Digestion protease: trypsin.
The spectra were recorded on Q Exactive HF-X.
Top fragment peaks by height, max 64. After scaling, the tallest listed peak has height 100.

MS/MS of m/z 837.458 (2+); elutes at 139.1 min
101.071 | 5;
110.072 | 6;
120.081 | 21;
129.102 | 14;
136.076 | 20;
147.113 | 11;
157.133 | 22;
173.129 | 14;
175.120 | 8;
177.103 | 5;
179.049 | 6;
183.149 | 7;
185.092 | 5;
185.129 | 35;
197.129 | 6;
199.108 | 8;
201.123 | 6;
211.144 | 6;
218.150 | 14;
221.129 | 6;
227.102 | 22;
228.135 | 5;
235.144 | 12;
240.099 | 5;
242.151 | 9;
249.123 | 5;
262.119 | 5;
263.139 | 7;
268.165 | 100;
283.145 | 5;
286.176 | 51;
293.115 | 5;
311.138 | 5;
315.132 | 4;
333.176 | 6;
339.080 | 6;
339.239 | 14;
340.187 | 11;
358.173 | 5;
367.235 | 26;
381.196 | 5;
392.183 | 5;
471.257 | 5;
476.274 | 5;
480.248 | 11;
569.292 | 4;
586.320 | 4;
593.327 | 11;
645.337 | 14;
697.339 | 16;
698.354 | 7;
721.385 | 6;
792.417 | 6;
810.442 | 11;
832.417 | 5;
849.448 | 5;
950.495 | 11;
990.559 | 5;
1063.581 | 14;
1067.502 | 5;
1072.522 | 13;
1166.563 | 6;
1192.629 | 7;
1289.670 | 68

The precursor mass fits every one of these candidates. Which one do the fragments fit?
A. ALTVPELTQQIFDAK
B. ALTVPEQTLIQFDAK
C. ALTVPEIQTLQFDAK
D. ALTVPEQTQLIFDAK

Answer A: ALTVPELTQQIFDAK. Matched b and y ions: 14 for A, 11 for B, 12 for C and 11 for D.

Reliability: firm
Fragment assignments: 101.071 [imm Q], 120.081 [imm F], 129.102 [y1-18], 147.113 [y1], 157.133 [a2], 185.129 [b2], 197.129 [int(VP)], 199.108 [int(PE-28)], 201.123 [y2-17], 218.150 [y2], 227.102 [int(PE)], 242.151 [int(QI)], 268.165 [b3-18], 286.176 [b3], 333.176 [y3], 340.187 [int(PEL)], 358.173 [int(TQQ)], 367.235 [b4-18], 471.257 [int(LTQQ)], 480.248 [y4], 569.292 [int(PELTQ)], 593.327 [y5], 645.337 [y11^2], 721.385 [y6], 832.417 [y7-17], 849.448 [y7], 950.495 [y8], 1063.581 [y9], 1192.629 [y10], 1289.670 [y11]